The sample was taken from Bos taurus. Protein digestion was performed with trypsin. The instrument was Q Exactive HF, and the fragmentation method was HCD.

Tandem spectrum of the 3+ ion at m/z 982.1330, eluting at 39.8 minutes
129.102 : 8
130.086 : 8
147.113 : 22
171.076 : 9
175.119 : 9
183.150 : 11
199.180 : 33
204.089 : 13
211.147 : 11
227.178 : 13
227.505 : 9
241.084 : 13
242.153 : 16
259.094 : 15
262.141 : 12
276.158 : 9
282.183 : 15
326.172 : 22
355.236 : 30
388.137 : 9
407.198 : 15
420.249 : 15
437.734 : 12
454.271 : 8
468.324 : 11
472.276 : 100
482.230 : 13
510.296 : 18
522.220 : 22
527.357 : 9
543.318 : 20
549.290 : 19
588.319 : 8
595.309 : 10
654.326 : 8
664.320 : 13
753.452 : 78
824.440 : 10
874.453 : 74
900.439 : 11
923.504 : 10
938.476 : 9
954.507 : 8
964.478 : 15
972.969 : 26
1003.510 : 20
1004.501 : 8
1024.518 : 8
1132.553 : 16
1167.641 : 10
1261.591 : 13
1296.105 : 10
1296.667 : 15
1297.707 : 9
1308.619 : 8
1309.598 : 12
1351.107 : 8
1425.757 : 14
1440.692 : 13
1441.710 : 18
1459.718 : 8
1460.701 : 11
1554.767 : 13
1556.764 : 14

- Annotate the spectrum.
  147.11 y1 +K
420.25 y4 +SSV
549.29 y5 +E
664.32 y6 +D
874.45 y8 +PL
437.73 y8++
1003.51 y9 +E
1132.55 y10 +E
1261.59 y11 +E
227.18 b2 +LL
355.24 b3 +Q
468.32 b4 +I
1167.64 b10
1296.67 b11 +E
1425.76 b12 +E
1554.77 b13 +E
129.10 y1-H2O
130.09 y1-NH3
1351.11 y23-NH3++
199.18 a2
326.17 int PLD
388.14 int EEE

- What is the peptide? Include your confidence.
  LLQIIDREGEEEEEEEEPLDESSVK [almost certain, 99%]

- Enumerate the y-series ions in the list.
  y1, y4, y5, y6, y8, y9, y10 and y11.